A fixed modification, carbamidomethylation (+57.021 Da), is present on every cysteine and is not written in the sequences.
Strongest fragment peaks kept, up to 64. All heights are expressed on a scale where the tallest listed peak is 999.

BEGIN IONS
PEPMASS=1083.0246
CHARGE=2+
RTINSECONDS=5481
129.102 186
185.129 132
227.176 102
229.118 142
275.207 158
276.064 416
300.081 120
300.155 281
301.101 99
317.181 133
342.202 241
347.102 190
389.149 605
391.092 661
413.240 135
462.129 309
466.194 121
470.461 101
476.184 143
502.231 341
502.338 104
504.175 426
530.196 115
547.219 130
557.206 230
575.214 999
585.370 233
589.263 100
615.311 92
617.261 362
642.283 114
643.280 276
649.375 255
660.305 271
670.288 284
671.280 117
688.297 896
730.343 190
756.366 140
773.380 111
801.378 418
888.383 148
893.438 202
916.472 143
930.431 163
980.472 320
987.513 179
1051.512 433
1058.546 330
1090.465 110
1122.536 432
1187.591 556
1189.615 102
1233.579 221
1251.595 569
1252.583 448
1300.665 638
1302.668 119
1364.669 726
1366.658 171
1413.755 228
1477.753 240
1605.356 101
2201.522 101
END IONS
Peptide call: LADCDLIIEAASEDM[Oxidation]NIKK [99%]
PTMs: oxidation on M15
Chemical formula: C90H153N23O34S2
Mass error: -2.1 ppm
Bond coverage: 13 of 18
Measured neutral mass: 2164.035 Da
Explained peaks: b5 575.214, b6 688.297, y12 1364.669, int DCD 391.092, int CDL 389.149, y11 1251.595, y11-CH4SO 1187.591, y9 1051.512, y10 1122.536, int DCDL 504.175, b7 801.378, int DC 276.064, int CDLI 502.231, y10-CH4SO 1058.546, y8 980.472, int ADCD 462.129, b6-H2O 670.288, b3 300.155, a6 660.305, y5 649.375, int DLI 342.202, y13 1477.753, y5-CH4SO 585.370, b5-H2O 557.206, y13-CH4SO 1413.755, y11-H2O 1233.579, y7 893.438, int ADC 347.102, y1-H2O 129.102, y9-CH4SO 987.513, y2 275.207, y8-CH4SO 916.472, int DL 229.118, b2 185.129, a5 547.219, y4 502.338, int LI 227.176

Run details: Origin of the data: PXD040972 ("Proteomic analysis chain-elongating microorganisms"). Protease used: trypsin. These are HCD spectra acquired on Q Exactive.